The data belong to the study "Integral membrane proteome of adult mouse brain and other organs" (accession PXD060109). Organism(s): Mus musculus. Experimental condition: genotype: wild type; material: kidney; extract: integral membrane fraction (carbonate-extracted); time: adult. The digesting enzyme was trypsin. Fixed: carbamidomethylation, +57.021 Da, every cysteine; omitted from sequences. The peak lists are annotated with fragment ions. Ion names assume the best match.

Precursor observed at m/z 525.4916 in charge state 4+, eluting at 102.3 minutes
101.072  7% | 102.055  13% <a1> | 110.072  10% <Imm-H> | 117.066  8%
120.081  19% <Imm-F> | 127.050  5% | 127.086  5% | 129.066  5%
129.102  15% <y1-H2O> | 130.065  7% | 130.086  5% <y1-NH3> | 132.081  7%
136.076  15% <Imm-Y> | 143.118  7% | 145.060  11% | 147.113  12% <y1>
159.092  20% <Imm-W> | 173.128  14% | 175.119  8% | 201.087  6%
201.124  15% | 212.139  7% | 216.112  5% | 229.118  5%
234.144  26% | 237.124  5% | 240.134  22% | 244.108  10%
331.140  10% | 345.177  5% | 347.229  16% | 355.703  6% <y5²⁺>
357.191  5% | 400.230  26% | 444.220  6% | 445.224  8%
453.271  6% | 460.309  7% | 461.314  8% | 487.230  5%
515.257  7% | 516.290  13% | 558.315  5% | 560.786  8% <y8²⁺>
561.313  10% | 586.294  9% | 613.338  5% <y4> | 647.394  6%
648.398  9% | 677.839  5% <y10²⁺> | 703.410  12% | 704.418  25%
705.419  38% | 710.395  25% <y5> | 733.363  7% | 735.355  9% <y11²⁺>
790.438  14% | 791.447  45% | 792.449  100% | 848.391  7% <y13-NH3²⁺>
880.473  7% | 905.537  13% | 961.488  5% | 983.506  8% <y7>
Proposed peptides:
1. EGAEGWDYAHCLPYFRK (fairly confident, 90%)
PTMs: only the fixed ones; Monoisotopic mass: 2097.9367 Da; Error: +0.3 ppm; Matched intensity: 23%; Source protein: Choline dehydrogenase, mitochondrial (Chdh, Q8BJ64); Residues: 155-171; Organism: Mus musculus; Neutral mass: 2097.937 Da; Order taken from the database: E1-W6, Y8-A9, C11-L12, Y14-R16
Probable co-eluting peptide: GSLSGWILSK (2+), giving 145.060 = b2, 234.144 = y2, 345.177 = b4, 347.229 = y3, 460.309 = y4, 703.410 = y6, 790.438 = y7